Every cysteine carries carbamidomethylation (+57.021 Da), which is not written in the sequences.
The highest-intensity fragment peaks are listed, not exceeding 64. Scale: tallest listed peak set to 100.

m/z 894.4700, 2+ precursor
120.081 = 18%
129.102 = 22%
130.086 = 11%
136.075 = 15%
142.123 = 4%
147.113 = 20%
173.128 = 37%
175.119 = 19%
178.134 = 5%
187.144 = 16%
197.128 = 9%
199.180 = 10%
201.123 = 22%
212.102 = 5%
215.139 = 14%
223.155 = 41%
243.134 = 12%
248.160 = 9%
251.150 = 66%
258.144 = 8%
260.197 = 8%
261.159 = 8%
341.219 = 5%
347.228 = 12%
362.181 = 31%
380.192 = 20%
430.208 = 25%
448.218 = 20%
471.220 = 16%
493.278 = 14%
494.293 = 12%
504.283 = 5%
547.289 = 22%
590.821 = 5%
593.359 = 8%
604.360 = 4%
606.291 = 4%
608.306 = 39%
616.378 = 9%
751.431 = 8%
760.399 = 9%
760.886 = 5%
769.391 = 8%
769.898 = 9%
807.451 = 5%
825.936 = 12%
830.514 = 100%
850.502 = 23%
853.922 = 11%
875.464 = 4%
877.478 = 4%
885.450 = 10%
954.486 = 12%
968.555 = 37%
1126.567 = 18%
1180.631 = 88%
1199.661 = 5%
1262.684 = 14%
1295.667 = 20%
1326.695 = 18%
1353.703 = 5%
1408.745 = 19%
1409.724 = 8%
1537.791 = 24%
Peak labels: 173.128 -> internal-SI-CO, 175.119 -> y1, 187.144 -> internal-TL-CO, 197.128 -> internal-TL-H2O, 201.123 -> internal-SI, 215.139 -> internal-TL, 223.155 -> a2, 243.134 -> internal-LE, 251.150 -> b2, 362.181 -> b3-H2O, 380.192 -> b3, 493.278 -> b4, 590.821 -> y10(2+), 608.306 -> b5, 760.399 -> y13-H2O(2+), 760.886 -> y13-NH3(2+), 769.391 -> y13(2+), 769.898 -> y13(2+)+i, 825.936 -> y14(2+), 968.555 -> y8, 1180.631 -> y10, 1295.667 -> y11, 1408.745 -> y12, 1537.791 -> y13
Candidate peptides:
1. HLEIN[Deamidated]PDHSIIETLR (confidence 90%)
Modified residues: deamidation on N5
Mass error: +2.3 ppm
Intensity explained: 52%
Cleavages seen: 7 of 14
Taxon: Homo sapiens
Neutral mass: 1786.925 Da
Stretches of unproven order: P6-D7, H8-L14

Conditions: The sample was obtained from Homo sapiens. Proteolysis was carried out with trypsin. Ion dissociation was performed by HCD.